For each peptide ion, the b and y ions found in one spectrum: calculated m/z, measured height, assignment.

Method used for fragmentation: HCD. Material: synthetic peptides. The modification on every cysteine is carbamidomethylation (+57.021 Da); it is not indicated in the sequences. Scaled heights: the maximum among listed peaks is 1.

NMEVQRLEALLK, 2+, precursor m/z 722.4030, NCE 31
• 147.113|0.710 <y1>
• 246.091|0.320 <b2>
• 260.197|0.680 <y2>
• 373.281|0.150 <y3>
• 375.133|0.260 <b3>
• 379.684|0.040 <b6++>
• 436.226|0.030 <b7++>
• 444.318|0.270 <y4>
• 474.202|0.070 <b4>
• 500.748|0.260 <b8++>
• 535.340|0.100 <y9++>
• 536.266|0.480 <b9++>
• 573.361|0.060 <y5>
• 592.808|0.100 <b10++>
• 599.861|0.100 <y10++>
• 649.350|0.010 <b11++>
• 665.382|0.110 <y11++>
• 686.445|0.050 <y6>
• 758.361|0.090 <b6>
• 842.546|0.070 <y7>
• 871.445|0.070 <b7>
• 970.604|0.160 <y8>
• 1000.488|0.380 <b8>
• 1069.673|0.160 <y9>
• 1071.525|0.720 <b9>
• 1184.609|1.000 <b10>
• 1198.715|0.230 <y10>
• 1297.693|0.540 <b11>

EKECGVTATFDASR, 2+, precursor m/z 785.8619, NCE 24
• 175.119|0.060 <y1>
• 258.145|0.110 <b2>
• 262.151|0.050 <y2>
• 333.188|0.350 <y3>
• 387.187|0.290 <b3>
• 448.215|0.070 <y4>
• 547.218|0.110 <b4>
• 595.283|0.120 <y5>
• 657.293|0.070 <y12++>
• 696.331|0.250 <y6>
• 703.308|0.210 <b6>
• 721.341|0.200 <y13++>
• 767.368|0.380 <y7>
• 804.356|0.070 <b7>
• 868.416|1.000 <y8>
• 875.393|0.090 <b8>
• 967.484|0.130 <y9>
• 976.440|0.050 <b9>
• 1024.506|0.440 <y10>
• 1123.509|0.030 <b10>
• 1184.536|0.530 <y11>
• 1238.536|0.170 <b11>
• 1309.573|0.020 <b12>
• 1313.579|0.560 <y12>

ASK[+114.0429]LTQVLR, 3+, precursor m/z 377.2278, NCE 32
• 159.076|0.130 <b2>
• 175.119|0.750 <y1>
• 288.203|0.700 <y2>
• 387.271|1.000 <y3>
• 401.214|0.150 <b3>
• 514.298|0.170 <b4>
• 515.330|0.780 <y4>
• 616.378|0.530 <y5>
• 729.462|0.430 <y6>

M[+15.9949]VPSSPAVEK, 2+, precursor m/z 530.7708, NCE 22
• 247.111|0.490 <b2>
• 407.719|0.210 <y8++>
• 543.314|0.010 <y5>
• 717.378|0.020 <y7>
• 814.430|1.000 <y8>

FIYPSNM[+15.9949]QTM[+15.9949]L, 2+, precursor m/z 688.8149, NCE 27
• 132.102|0.140 <y1>
• 261.160|1.000 <b2>
• 279.137|0.280 <y2>
• 380.185|0.100 <y3>
• 424.223|0.250 <b3>
• 869.386|0.050 <b7>
• 953.407|0.620 <y8>
• 997.445|0.060 <b8>
• 1098.492|0.130 <b9>
• 1116.470|0.130 <y9>